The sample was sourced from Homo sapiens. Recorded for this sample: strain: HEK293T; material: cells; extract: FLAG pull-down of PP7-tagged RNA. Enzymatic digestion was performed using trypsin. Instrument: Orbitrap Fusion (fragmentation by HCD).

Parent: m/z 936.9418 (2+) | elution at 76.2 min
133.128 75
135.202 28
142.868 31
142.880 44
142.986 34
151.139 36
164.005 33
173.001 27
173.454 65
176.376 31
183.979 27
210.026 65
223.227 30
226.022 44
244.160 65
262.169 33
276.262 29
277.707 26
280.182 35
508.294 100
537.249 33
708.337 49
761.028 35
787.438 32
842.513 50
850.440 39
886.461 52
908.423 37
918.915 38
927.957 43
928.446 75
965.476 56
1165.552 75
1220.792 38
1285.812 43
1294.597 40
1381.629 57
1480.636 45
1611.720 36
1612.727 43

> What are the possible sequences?
K[+4.0251]ETESEAEDNLDDLEK[+4.0251] (confidence 0.99)

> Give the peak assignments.
133.128: y1-H2O | 151.139: y1 | 244.160: b2-H2O | 262.169: b2 | 280.182: y2 | 508.294: y4 | 708.337: b6 | 850.440: y7 | 908.423: b8 | 928.446: prec-NH3^2+ | 965.476: y8 | 1165.552: y10 | 1294.597: y11 | 1381.629: y12 | 1480.636: b13 | 1611.720: y14 | 1612.727: y14 isotope

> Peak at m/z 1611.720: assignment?
Assignment for m/z 1611.720: y14, i.e. the last 14 residues (TESEAEDNLDDLEK), charge 1+.

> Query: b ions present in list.
b2, b6, b8 and b13.

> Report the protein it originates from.
Serine/arginine repetitive matrix protein 1 (SRRM1, Q8IYB3), residues 870 to 885.